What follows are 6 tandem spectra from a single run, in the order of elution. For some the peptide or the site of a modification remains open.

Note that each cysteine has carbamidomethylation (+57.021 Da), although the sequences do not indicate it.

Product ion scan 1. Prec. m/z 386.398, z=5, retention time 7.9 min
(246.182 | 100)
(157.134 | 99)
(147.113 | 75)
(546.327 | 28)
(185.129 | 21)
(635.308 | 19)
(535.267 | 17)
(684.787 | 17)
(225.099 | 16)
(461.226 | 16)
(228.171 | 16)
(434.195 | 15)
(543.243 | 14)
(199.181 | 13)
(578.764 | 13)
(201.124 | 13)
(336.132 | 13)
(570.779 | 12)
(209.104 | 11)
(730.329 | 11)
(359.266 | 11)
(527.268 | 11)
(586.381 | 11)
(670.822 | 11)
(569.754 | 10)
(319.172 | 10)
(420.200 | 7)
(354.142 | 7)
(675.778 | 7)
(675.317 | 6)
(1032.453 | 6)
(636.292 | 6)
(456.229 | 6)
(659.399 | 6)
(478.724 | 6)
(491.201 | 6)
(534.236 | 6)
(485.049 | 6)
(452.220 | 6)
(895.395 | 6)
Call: ALESHHASVHAEANDLVK (prob. 99%)
Ions assigned: {"147.11": "y1", "157.13": "a2", "185.13": "b2", "209.10": "HA internal", "225.10": "SH internal", "228.17": "y2-H2O", "246.18": "y2", "336.13": "ESH-H2O internal", "354.14": "ESH internal", "359.27": "y3", "491.20": "ESHH internal", "535.27": "b10++", "570.78": "b11++", "635.31": "b12++", "670.82": "b13++", "675.32": "b6"}

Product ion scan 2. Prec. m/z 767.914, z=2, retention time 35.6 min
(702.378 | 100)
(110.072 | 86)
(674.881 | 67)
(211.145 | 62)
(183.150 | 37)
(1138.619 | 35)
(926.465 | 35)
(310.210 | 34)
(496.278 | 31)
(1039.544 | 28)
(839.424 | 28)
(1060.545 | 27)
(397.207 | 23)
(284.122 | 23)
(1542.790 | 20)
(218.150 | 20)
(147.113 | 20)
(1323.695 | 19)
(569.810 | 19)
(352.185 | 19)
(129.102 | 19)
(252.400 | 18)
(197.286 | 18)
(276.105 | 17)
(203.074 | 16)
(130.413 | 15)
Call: GEPIVISHPNSVSAK (prob. 99%)
Ions assigned: {"110.07": "imm H", "129.10": "y1-H2O", "147.11": "y1", "183.15": "PI-CO internal", "211.15": "PI internal", "218.15": "y2", "284.12": "b3", "310.21": "PIV internal", "397.21": "b4", "496.28": "b5", "569.81": "y11++", "674.88": "y13++", "702.38": "y7", "839.42": "y8", "926.47": "y9", "1039.54": "y10", "1138.62": "y11"}

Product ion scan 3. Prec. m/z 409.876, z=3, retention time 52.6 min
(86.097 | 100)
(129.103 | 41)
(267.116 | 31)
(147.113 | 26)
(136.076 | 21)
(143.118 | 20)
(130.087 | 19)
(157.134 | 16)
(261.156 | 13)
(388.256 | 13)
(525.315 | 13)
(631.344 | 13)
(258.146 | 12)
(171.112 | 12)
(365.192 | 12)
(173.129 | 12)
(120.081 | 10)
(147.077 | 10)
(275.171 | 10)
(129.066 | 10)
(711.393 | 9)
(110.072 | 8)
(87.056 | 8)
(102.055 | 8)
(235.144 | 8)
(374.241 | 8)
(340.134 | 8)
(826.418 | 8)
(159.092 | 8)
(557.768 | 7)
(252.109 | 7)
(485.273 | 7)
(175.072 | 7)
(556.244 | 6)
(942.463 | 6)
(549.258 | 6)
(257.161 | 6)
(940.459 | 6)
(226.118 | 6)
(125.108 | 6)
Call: LSSNDWHIQK (prob. 99%)
Ions assigned: {"86.10": "imm L/I", "87.06": "imm N", "110.07": "imm H", "129.10": "y1-H2O", "130.09": "y1-NH3", "147.08": "SS-CO internal", "147.11": "y1", "159.09": "imm W", "173.13": "a2", "175.07": "SS internal", "257.16": "y2-H2O", "258.15": "y2-NH3", "275.17": "y2", "388.26": "y3", "525.32": "y4", "549.26": "y9-NH3++", "557.77": "y9++", "711.39": "y5", "826.42": "y6", "940.46": "y7"}

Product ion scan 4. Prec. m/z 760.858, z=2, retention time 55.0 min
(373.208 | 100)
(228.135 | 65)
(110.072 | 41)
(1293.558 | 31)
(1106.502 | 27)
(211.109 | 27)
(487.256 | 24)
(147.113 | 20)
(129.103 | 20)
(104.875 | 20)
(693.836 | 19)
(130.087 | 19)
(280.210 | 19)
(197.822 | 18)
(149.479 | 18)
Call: VQTMM[+15.9949]QDLANPEK (prob. 55%) or VQTM[+15.9949]MQDLANPEK (prob. 35%)
Ions assigned, assuming the first: {"129.10": "y1-H2O", "130.09": "y1-NH3", "147.11": "y1", "211.11": "b2-NH3", "228.14": "b2", "373.21": "y3", "487.26": "y4"}

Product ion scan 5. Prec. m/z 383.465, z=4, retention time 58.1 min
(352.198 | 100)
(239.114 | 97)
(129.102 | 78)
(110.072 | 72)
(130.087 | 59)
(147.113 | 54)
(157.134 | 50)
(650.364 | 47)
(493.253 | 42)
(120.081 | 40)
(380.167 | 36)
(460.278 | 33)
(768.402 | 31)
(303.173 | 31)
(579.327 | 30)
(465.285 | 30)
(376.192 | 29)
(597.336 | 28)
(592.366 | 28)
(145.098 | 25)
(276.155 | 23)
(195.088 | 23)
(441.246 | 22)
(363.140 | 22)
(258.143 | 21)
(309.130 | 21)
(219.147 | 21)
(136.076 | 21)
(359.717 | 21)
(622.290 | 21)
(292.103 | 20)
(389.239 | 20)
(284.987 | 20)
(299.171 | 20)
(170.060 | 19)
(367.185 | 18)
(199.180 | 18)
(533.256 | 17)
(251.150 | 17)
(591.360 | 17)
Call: THILNAIGNHALEK (prob. 99%)
Ions assigned: {"110.07": "imm H", "129.10": "y1-H2O", "130.09": "y1-NH3", "147.11": "y1", "239.11": "b2", "251.15": "HI internal", "258.14": "y2-H2O", "276.16": "y2", "299.17": "y5++", "309.13": "GNH internal", "352.20": "b3", "376.19": "y7-NH3++", "380.17": "GNHA internal", "389.24": "y3", "441.25": "y8++", "460.28": "y4", "465.29": "b4", "579.33": "b5", "597.34": "y5", "650.36": "b6", "768.40": "y7"}

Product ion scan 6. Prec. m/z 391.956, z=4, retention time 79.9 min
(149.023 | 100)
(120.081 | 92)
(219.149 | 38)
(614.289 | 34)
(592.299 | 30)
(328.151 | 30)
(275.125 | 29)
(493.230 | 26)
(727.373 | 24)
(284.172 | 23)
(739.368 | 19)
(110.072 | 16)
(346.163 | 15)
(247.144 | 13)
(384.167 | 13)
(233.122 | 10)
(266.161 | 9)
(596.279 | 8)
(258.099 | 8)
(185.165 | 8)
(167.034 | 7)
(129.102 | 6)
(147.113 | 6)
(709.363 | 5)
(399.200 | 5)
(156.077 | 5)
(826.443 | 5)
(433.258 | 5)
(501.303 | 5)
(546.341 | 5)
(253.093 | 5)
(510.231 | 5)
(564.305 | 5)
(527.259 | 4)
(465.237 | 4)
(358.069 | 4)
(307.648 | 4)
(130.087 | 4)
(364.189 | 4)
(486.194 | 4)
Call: HHAFVFVLSQDHK (prob. 99%)
Ions assigned: {"110.07": "imm H", "120.08": "imm F", "129.10": "y1-H2O", "130.09": "y1-NH3", "147.11": "y1", "219.15": "FV-CO internal", "247.14": "FV internal", "253.09": "DH internal", "266.16": "y2-H2O", "275.13": "b2", "284.17": "y2", "307.65": "y5++", "328.15": "b3-H2O", "346.16": "b3", "364.19": "y6++", "399.20": "y3", "465.24": "a4", "493.23": "b4", "510.23": "y4-NH3", "527.26": "y4", "564.31": "a5", "592.30": "b5", "596.28": "y5-H2O", "614.29": "y5", "709.36": "y6-H2O", "727.37": "y6", "739.37": "b6", "826.44": "y7"}

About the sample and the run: Bacterial cell lysates digested with trypsin, with phosphopeptide analysis; LC-MS/MS on Q Exactive and TripleTOF 5600 instruments. Sample conditions: organism: Helicobacter pylori. The protein sample was treated with trypsin for digestion.